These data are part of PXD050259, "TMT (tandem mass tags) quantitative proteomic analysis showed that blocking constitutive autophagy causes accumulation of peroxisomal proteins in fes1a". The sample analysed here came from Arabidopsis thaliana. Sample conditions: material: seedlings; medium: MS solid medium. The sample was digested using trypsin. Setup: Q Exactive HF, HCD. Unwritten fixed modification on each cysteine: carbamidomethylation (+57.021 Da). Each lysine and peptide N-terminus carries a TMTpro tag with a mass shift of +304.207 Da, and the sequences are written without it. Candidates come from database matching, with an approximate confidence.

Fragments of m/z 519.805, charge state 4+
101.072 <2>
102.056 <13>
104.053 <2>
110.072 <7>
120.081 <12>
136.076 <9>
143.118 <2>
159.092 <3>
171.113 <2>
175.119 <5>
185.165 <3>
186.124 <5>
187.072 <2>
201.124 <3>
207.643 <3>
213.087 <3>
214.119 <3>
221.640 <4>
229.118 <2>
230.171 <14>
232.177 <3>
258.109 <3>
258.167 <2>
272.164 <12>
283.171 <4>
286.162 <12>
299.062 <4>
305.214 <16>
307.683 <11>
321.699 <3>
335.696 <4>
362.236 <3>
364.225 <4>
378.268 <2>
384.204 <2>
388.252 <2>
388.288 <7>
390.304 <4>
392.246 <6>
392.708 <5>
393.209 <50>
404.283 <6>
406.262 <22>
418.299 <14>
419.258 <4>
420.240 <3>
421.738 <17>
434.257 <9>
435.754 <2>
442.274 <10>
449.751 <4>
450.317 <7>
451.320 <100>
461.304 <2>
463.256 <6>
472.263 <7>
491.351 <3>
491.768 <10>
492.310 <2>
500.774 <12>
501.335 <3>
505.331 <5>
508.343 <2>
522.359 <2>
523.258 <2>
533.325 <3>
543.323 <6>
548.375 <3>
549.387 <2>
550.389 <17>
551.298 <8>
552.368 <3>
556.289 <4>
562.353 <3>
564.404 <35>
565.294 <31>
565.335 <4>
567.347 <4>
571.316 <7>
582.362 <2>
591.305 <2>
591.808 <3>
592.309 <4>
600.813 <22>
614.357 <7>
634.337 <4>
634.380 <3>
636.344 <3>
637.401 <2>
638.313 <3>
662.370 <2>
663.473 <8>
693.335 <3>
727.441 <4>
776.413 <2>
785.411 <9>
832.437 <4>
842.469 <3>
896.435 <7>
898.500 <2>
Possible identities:
- THALDTGEAVNVLK (0.99)
PTMs: only the fixed ones | Elemental formula: C79[13C]14H156N20[15N]4O28 | Calculated monoisotopic mass: 2075.1872 Da | Explained intensity: 53% | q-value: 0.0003 | Measured neutral mass: 2075.191 Da
Fragment matches:
y1	451.32
y2	564.40
y3	663.47
y8++	567.35
b1	406.26
b2	543.32
b2++	272.16
b3	614.36
b3++	307.68
b4	727.44
b4++	364.23
b5	842.47
b5++	421.74
b6++	472.26
b7++	500.77
b8++	565.29
b9++	600.81
b6-H2O++	463.26
b7-H2O++	491.77
b8-H2O++	556.29
b9-H2O++	591.81
a1	378.27
int(AV-CO)	143.12
int(AV)	171.11
int(VN-CO)	186.12
int(GE)	187.07
int(LD-CO)	201.12
int(VN)	214.12
int(LD)	229.12
int(GEA)	258.11
immonium E	102.06
immonium H	110.07
cleaved tag	305.21
b9-H2O++ isotope	592.31